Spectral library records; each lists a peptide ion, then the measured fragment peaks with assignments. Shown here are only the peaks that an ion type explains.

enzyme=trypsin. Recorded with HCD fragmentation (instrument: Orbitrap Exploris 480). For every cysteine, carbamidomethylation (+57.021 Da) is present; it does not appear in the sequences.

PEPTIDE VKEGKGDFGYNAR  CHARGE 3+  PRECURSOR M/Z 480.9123
#1 175.119 (1.00) y1
#2 136.075 (0.62) immonium Y
#3 120.080 (0.48) immonium F
#4 899.396 (0.43) y8
#5 580.282 (0.38) y5
#6 598.276 (0.33) y11-18^2
#7 727.352 (0.30) y6
#8 158.092 (0.26) y1-17
#9 671.330 (0.22) y12^2
#10 112.087 (0.14) immonium R-17
#11 607.282 (0.14) y11^2
#12 514.250 (0.12) y9^2
#13 542.762 (0.11) y10^2
#14 523.261 (0.11) y4
How sure: confident

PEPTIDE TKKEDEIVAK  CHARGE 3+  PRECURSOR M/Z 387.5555
#1 129.102 (1.00) y1-18
#2 147.113 (0.34) y1
#3 130.086 (0.22) y1-17
#4 218.150 (0.19) y2
#5 201.123 (0.11) y2-17
#6 317.218 (0.10) y3
#7 731.360 (0.05) b6
#8 200.139 (0.05) y2-18
#9 844.433 (0.04) b7
#10 159.112 (0.04) y3^2
#11 171.113 (0.04) b3-17^2
#12 301.661 (0.03) b5^2
#13 530.307 (0.03) y9^2
#14 430.305 (0.03) y4
#15 230.150 (0.03) b2
How sure: confident

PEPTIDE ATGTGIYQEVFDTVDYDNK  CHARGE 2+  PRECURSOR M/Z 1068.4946
#1 1116.474 (1.00) y9
#2 1635.705 (0.77) y13
#3 654.266 (0.71) y5
#4 261.153 (0.67) y2
#5 129.101 (0.66) y1-18
#6 483.251 (0.61) b6-18
#7 1344.576 (0.61) y11
#8 136.075 (0.57) immonium Y
#9 854.380 (0.54) y7
#10 539.240 (0.53) y4
#11 969.406 (0.51) y8
#12 370.168 (0.37) b5-18
#13 376.180 (0.36) y3
#14 1455.618 (0.34) y12-17
#15 1472.638 (0.33) y12
#16 147.112 (0.33) y1
#17 292.127 (0.32) internal YQ
#18 388.179 (0.32) b5
#19 753.334 (0.28) y6
#20 120.080 (0.25) immonium F
#21 646.314 (0.23) b7-18
#22 421.164 (0.21) internal YQE
#23 212.102 (0.20) b3-18
#24 173.090 (0.19) b2
#25 244.128 (0.15) y2-17
#26 159.075 (0.15) internal TG
#27 317.143 (0.15) internal TGTG
#28 1326.581 (0.15) y11-18
#29 230.112 (0.14) b3
#30 520.234 (0.13) internal YQEV
#31 145.096 (0.13) a2
#32 921.420 (0.13) b9
#33 331.158 (0.12) b4
#34 329.179 (0.12) internal GTGI
#35 229.117 (0.12) internal EV
#36 1020.484 (0.12) b10
#37 201.122 (0.11) internal TV
#38 258.107 (0.11) internal QE
#39 1454.633 (0.11) y12-18
#40 774.378 (0.11) b8-18
How sure: confident

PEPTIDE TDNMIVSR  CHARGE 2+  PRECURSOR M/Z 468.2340
#1 175.118 (1.00) y1
#2 474.303 (0.88) y4
#3 719.386 (0.86) y6
#4 361.219 (0.84) y3
#5 217.084 (0.62) b2
#6 189.087 (0.56) a2
#7 605.343 (0.54) y5
#8 331.122 (0.36) b3
#9 158.092 (0.31) y1-17
#10 834.410 (0.30) y7
#11 262.150 (0.25) y2
#12 245.125 (0.21) y2-17
#13 702.365 (0.21) y6-17
#14 817.385 (0.21) y7-17
How sure: confident

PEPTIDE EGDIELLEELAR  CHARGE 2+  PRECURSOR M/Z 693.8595
#1 972.530 (1.00) y8
#2 843.488 (0.78) y7
#3 730.402 (0.75) y6
#4 617.323 (0.54) y5
#5 175.118 (0.51) y1
#6 302.096 (0.47) b3
#7 284.086 (0.45) b3-18
#8 488.281 (0.24) y4
#9 526.213 (0.20) b5-18
#10 387.184 (0.17) a4
#11 1085.615 (0.17) y9
#12 954.516 (0.16) y8-18
#13 359.238 (0.14) y3
#14 415.179 (0.14) b4
#15 372.172 (0.13) internal LEE
#16 169.060 (0.13) b2-18
#17 397.168 (0.13) b4-18
#18 159.075 (0.11) a2
How sure: confident